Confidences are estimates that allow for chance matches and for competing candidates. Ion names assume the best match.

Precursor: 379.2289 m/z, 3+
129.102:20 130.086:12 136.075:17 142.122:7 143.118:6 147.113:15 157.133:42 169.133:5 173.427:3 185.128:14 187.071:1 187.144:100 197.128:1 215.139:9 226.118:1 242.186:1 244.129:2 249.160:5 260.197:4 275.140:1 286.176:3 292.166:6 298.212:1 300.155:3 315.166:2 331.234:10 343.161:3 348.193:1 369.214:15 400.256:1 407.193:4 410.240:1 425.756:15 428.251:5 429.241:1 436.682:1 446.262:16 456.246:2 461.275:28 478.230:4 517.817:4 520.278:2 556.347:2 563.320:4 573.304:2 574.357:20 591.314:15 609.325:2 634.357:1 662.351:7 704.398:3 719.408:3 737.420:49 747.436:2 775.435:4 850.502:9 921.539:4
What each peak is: 187.144 [a2], 737.420 [y6], 157.133 [IA-CO internal], 461.275 [y8^2], 574.357 [y5], 129.102 [y1-H2O], 136.075 [immonium Y], 446.262 [y4], 147.113 [y1], 425.756 [y7^2], 369.214 [y6^2], 185.128 [IA internal], 130.086 [y1-NH3], 331.234 [y3], 850.502 [y7], 215.139 [b2], 292.166 [YK internal], 428.251 [y4-H2O], 517.817 [y9^2], 407.193 [YKD internal], 478.230 [YKDA internal], 921.539 [y8], 260.197 [y2], 286.176 [b3], 719.408 [y6-H2O], 300.155 [DAL internal], 315.166 [KDA internal], 244.129 [KD internal], 556.347 [y5-H2O], 520.278 [LYKD internal], 197.128 [b2-H2O], 187.071 [DA internal], 348.193 [ALY internal], 298.212 [IAL internal], 242.186 [y2-H2O]
Peptide: TIALYKDALK
Confidence in the match: confident
Modifications: none
Elemental formula: C53H90N12O15
Theoretical neutral mass: 1134.6649 Da
Precursor mass error: +0.0 ppm
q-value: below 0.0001
Measured neutral mass: 1134.665 Da

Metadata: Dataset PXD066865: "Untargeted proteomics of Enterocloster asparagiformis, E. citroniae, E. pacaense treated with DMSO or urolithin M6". Recorded for this sample: material: cell lysate; treatment: vehicle (DMSO); time: 4 h. Enzyme used for proteolysis: trypsin. MS used: Orbitrap Fusion.